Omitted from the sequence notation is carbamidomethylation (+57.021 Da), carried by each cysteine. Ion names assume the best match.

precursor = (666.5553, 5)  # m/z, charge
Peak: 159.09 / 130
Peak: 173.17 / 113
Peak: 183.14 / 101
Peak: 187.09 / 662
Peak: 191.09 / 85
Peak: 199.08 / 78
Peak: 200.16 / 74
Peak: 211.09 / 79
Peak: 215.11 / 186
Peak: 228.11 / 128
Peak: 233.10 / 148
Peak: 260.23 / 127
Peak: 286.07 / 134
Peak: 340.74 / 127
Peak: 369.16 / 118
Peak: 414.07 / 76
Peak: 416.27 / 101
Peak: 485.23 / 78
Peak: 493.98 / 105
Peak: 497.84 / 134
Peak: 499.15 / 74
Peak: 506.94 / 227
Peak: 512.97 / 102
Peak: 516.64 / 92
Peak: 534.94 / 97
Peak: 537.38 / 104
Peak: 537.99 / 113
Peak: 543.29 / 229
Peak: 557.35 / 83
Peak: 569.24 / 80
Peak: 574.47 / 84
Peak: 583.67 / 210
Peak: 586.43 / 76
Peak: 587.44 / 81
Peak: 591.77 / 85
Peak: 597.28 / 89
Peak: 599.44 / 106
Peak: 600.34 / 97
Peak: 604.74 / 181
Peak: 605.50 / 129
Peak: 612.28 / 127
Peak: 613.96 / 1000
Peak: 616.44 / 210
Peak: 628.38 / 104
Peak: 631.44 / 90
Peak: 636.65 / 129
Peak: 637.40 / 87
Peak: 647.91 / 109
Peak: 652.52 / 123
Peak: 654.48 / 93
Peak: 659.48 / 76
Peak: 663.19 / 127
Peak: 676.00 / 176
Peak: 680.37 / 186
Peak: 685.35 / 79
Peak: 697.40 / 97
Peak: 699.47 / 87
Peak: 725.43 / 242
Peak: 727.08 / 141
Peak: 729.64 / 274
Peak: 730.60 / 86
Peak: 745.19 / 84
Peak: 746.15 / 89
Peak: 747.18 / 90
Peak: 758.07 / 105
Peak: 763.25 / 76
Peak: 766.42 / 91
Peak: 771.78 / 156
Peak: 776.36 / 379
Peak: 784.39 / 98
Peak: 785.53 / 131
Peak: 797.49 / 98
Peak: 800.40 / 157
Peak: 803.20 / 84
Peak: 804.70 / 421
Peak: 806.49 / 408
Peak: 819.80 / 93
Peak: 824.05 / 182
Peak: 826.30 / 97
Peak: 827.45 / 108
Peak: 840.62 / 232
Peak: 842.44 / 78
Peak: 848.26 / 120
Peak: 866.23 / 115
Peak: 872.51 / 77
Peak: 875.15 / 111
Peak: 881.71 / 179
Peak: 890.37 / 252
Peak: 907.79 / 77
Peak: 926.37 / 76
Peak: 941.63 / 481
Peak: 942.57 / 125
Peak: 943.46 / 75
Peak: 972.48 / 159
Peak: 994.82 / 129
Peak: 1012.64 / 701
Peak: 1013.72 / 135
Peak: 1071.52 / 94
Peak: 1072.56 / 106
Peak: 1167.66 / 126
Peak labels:
211.09 b_2-NH3
228.11 b_2
543.29 y_5
612.28 b_6-NH3
680.37 y_6
806.49 y_15²⁺
827.45 y_7
875.15 y_16²⁺
926.37 y_8
ID: LNSVQSSER[+10.0083]PLFLVHPIEGSTTVFHSLASR[+10.0083]
Probability: 0.90
Modified residues: a heavy SILAC label on R9 and a heavy SILAC label on R30
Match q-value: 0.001
Observed mass: 3327.740 Da

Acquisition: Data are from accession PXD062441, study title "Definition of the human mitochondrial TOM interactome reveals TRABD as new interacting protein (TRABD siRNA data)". The sample is from Homo sapiens. Sample details: strain: HEK293 Flp-In T-REx; material: whole cell lysate; medium: SILAC DMEM high glucose with 10% dialyzed FBS; time: 72 h after siRNA transfection; silac mix: TRABD siRNA versus non-targeting siRNA. Protease used: trypsin. Instrument used: Orbitrap Ascend. Fragmentation used: HCD. Fragment m/z values are accurate only to about 0.5.